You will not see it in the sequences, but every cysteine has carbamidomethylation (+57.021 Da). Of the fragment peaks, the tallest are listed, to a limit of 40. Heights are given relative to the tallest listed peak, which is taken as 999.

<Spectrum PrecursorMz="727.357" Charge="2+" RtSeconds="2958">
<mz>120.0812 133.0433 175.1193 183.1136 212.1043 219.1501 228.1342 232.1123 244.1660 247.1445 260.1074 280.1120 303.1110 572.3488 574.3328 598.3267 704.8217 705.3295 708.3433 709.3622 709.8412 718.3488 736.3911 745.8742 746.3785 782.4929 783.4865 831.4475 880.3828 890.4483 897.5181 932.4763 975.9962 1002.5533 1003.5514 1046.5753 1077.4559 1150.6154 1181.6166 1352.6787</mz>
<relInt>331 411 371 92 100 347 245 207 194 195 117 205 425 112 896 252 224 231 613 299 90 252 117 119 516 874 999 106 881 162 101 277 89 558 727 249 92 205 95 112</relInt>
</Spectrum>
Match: FVIGGPDGDAGLTGR and a sodium ion in place of a proton (+21.982 Da), position not fixed by the fragments
Confidence in the match: low
Fragment annotation: 120.0812 imm. F, 175.1193 y1, 212.1043 internal-GGP, 219.1501 a2, 228.1342 internal-IGG, 247.1445 b2, 574.3328 y6, 718.3488 precursor-H2O^2, 746.3785 y8, 880.3828 b9, 1077.4559 y12-NH3

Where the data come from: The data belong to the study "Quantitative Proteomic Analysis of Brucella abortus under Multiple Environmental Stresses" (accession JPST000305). The origin of the sample is Brucella abortus. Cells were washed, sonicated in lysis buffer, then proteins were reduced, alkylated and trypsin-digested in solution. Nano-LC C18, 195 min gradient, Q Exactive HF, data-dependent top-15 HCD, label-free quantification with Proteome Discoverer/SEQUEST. Sample details: strain: 104-M; material: cells. The peptides come from proteins digested with trypsin.